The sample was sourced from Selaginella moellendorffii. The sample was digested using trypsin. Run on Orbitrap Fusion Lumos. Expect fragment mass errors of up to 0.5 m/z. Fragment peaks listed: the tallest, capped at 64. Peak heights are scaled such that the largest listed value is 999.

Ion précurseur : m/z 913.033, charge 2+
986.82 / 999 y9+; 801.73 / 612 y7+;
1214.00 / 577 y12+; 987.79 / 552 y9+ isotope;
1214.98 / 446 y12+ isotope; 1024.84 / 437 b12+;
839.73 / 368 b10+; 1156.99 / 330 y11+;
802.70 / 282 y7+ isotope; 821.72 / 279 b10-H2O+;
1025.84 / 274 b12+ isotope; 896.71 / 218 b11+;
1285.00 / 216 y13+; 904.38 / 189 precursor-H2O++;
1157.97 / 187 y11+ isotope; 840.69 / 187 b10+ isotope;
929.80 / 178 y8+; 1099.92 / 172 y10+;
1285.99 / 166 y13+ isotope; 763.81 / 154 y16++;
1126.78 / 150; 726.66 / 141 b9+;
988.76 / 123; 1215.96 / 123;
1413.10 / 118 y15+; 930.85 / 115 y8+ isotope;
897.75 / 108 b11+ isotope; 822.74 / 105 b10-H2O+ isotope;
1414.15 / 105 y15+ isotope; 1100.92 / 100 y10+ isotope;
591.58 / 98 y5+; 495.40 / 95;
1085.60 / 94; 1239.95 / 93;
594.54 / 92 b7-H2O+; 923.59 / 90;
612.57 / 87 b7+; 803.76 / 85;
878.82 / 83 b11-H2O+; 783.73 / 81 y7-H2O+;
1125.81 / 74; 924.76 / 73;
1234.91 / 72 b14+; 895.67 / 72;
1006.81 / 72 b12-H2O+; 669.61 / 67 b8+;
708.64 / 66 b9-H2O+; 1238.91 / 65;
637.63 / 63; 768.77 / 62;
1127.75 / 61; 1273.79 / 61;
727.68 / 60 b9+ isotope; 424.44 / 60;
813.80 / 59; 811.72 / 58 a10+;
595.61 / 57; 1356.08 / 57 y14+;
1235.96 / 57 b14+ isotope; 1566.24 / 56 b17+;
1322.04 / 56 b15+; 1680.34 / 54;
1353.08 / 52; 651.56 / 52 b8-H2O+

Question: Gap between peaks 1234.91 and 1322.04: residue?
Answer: The spacing comes out at 87.13. That corresponds to serine (S), residue mass 87.03.

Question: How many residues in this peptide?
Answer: The peptide is 19 residues long.

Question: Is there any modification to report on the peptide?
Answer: Negative.

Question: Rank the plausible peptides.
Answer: {"VTVLGAAGGIGQPLSMLLK": "99%"}

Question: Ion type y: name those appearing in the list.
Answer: y5, y7, y8, y9, y10, y11, y12, y13, y14, y15 and y16.